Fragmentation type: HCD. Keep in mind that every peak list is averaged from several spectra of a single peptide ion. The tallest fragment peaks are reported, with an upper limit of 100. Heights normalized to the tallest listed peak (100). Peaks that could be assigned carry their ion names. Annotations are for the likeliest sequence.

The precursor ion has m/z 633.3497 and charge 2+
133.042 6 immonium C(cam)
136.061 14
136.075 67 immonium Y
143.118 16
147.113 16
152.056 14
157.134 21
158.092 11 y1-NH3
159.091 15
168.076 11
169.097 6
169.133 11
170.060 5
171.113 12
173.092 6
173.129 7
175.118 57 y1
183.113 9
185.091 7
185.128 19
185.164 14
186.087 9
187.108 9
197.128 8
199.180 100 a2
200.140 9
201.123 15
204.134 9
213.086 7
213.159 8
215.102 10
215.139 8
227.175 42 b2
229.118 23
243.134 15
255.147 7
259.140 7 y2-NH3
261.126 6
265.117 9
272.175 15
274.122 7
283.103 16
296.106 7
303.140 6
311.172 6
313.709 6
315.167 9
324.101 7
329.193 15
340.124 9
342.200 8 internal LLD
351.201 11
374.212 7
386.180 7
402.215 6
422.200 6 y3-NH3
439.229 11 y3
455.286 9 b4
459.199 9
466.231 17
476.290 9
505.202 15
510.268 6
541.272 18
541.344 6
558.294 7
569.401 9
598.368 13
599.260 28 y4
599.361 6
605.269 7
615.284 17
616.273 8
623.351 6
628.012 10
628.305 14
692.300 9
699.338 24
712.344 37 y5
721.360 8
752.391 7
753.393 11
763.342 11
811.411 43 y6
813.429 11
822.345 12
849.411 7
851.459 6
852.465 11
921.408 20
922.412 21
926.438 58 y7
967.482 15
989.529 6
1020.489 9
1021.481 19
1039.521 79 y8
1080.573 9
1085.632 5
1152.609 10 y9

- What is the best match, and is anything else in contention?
  LLLDVIC(cam)YTR
Confidence: confident
Runners-up: none

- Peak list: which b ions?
  b2 and b4.

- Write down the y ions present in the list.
  y1, y3, y4, y5, y6, y7, y8 and y9.

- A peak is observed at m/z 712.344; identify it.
  The peak at m/z 712.344 is assigned to y5, which represents the last 5 residues (ICYTR), charge 1+.

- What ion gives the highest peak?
  The identity of the m/z 199.180 peak is a2: the first 2 residues (LL), charge 1+, minus CO.